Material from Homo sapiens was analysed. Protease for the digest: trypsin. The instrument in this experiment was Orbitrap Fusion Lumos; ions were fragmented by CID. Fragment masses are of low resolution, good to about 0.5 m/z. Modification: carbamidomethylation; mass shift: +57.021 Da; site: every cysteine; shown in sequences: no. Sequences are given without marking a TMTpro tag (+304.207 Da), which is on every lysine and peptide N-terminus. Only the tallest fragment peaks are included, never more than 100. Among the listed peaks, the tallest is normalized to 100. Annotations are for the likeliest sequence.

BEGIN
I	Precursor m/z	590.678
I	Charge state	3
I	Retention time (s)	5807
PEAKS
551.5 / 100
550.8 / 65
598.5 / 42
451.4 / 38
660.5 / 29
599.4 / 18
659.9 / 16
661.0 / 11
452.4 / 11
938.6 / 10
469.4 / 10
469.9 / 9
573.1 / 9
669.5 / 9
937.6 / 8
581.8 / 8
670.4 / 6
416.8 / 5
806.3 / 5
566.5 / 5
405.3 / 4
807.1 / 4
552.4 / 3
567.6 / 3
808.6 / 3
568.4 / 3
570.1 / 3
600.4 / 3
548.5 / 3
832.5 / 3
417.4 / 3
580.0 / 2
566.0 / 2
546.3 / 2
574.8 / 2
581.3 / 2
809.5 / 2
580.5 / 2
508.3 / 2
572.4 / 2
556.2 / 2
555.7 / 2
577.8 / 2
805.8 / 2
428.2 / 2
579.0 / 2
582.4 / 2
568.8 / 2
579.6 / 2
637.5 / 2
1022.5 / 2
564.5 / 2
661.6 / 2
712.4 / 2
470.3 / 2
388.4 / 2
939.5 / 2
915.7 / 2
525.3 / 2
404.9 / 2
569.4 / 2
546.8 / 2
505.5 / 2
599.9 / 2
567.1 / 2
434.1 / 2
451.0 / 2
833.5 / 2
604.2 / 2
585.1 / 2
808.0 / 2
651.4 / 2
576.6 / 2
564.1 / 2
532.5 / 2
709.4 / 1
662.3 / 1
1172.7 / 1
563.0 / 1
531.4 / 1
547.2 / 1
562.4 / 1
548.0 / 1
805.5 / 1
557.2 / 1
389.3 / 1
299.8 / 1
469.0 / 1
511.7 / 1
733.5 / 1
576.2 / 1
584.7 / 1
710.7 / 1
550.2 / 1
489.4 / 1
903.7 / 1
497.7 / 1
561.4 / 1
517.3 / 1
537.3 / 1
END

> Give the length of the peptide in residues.
Length: 7 residues.

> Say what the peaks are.
551.5 is y4^2+ or b4^2+; 598.5 is y2; 451.4 is y1; 599.4 is y2 isotope; 659.9 is y6^2+; 669.5 is y3; 580.0 is y5^2+

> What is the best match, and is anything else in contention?
M[Oxidation]CGKAFK
Match probability: 90%

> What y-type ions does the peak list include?
y1, y2, y3, y5 and y6.